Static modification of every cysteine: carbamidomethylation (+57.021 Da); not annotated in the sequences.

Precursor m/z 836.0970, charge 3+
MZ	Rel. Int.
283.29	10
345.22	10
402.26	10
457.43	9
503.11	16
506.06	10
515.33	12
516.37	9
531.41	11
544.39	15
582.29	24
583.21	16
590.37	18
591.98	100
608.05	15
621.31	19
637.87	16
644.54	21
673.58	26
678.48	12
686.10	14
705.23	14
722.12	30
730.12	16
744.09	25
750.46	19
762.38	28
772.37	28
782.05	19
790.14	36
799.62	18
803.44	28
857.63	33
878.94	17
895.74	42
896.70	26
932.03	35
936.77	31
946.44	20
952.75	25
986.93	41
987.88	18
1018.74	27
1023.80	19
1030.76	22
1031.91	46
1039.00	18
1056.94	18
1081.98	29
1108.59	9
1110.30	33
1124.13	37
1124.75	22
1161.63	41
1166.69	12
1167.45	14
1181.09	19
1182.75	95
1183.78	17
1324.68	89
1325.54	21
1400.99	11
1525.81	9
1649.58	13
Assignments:
- 531.41: y5
- 644.54: y6
- 857.63: y8
- 1182.75: y11
- 591.98: y11 2+
- 673.58: y12 2+
- 730.12: y13 2+
- 895.74: y16 2+
- 1031.91: y18 2+
- 1081.98: y19 2+
- 345.22: b4
- 1161.63: b11
- 1324.68: b12
- 932.03: b17 2+
- 1039.00: b19 2+
- 1124.13: b21 2+
- 1183.78: y11 isotope
- 1325.54: b12 isotope
Matches:
#1 DSAAVCLSEDLYPDINVITGILK, very likely, 90%
Molecular formula: C110H180N26O38S | Theoretical neutral mass: 2505.2673 Da | Error: +0.8 ppm | Bonds covered: 11 of 22 | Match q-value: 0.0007 | Order not fixed by the main ion series: D1-A4, C6-L7, S8-D10, P13-I15, N16-V17, G20-I21, L22-K23

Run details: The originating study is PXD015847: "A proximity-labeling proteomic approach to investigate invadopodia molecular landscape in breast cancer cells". In terms of species, the sample is from Homo sapiens. The sample: strain: MDA-MB-231; material: cells; extract: avidin pulldown of biotinylated proteins. Enzyme: trypsin. The instrument used was LTQ Orbitrap Velos. Expect fragment mass errors of up to 0.5 m/z.